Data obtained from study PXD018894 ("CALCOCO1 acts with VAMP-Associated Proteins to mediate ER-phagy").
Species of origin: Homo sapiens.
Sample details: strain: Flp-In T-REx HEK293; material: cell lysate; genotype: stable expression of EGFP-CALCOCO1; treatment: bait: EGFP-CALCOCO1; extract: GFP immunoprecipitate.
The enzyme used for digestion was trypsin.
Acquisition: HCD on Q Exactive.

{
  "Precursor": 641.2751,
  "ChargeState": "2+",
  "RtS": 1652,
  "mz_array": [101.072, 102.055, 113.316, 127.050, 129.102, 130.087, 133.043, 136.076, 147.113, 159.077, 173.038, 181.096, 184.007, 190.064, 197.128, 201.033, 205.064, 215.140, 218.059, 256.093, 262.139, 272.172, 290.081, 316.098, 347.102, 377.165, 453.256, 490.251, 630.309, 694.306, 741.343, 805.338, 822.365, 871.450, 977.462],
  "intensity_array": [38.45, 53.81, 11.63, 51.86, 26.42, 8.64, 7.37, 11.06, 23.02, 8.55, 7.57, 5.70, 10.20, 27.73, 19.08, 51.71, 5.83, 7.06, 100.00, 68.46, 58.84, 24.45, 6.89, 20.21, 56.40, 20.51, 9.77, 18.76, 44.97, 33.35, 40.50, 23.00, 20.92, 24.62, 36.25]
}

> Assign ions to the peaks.
101.07 Q immonium; 102.06 E immonium; 129.10 y1-H2O; 130.09 y1-NH3; 133.04 C(cam) immonium; 147.11 y1; 190.06 a2; 218.06 b2; 262.14 y2; 347.10 b3; 377.17 y3; 490.25 y4; 630.31 y6-CH4SO; 694.31 y6; 805.34 y7-NH3; 822.37 y7; 871.45 y8-CH4SO

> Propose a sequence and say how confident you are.
- GC[+57.0215]EIQGM[+15.9949]LDDK - secure, 99%

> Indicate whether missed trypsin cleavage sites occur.
Missed sites: 0.

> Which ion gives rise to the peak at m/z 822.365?
m/z: 822.365 | Ion: y7 | Description: the last 7 residues (QGMLDDK), charge 1+